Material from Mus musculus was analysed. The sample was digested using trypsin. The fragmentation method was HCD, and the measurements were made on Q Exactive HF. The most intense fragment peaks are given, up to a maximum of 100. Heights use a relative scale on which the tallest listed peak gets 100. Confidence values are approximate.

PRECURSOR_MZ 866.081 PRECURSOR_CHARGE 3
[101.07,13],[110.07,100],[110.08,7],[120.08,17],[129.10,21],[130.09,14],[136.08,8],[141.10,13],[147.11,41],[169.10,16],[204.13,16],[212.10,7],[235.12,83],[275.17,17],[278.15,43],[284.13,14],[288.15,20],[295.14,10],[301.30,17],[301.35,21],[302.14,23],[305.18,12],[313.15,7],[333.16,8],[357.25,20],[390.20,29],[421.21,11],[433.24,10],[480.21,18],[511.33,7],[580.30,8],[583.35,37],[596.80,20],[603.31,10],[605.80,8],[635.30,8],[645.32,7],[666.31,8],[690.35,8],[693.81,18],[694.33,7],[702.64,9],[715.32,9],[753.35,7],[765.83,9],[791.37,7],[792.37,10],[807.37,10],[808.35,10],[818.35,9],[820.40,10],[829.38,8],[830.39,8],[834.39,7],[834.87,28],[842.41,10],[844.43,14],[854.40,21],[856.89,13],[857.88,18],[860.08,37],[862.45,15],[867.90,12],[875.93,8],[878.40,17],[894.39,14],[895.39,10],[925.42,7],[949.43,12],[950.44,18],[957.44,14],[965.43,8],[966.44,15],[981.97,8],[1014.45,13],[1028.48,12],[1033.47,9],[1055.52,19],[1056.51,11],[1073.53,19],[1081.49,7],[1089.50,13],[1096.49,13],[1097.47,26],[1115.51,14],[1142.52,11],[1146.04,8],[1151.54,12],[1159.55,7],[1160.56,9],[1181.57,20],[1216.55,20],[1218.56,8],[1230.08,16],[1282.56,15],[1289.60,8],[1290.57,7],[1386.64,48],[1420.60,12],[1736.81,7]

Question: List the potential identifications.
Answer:
1. HPALSEINPNHPFQGQYSVSDMK	high

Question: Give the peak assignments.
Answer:
m/z 101.07: imm Q
m/z 110.07: imm H
m/z 120.08: imm F
m/z 129.10: y1-H2O
m/z 130.09: y1-NH3
m/z 136.08: imm Y
m/z 141.10: internal PA-CO
m/z 147.11: y1
m/z 169.10: internal PA
m/z 212.10: internal NP
m/z 235.12: b2
m/z 278.15: y2
m/z 288.15: b3-H2O
m/z 480.21: y4
m/z 596.80: b11-H2O++
m/z 605.80: b11++
m/z 645.32: b12-H2O++
m/z 666.31: y6
m/z 693.81: y12++
m/z 753.35: y13-H2O++
m/z 820.40: b15++
m/z 829.38: y7
m/z 844.43: b8-H2O
m/z 860.08: parent-H2O+++
m/z 862.45: b8
m/z 867.90: y15++
m/z 875.93: b16-NH3++
m/z 957.44: y8
m/z 1014.45: y9
m/z 1055.52: b10-H2O
m/z 1056.51: b10-NH3
m/z 1073.53: b10
m/z 1089.50: y19++
m/z 1142.52: y10
m/z 1146.04: y20++
m/z 1151.54: b21-NH3++
m/z 1181.57: y21++
m/z 1216.55: b22-H2O++
m/z 1230.08: y22++
m/z 1289.60: y11
m/z 1386.64: y12
Likely interfering peptide: VSDFGQMASGM[+15.9949]NVDAGK [z=2] - y2 204.13, y3 275.17, b3 302.14, y4 390.20, y6 603.31, y8 807.37, y9 894.39, y10 965.43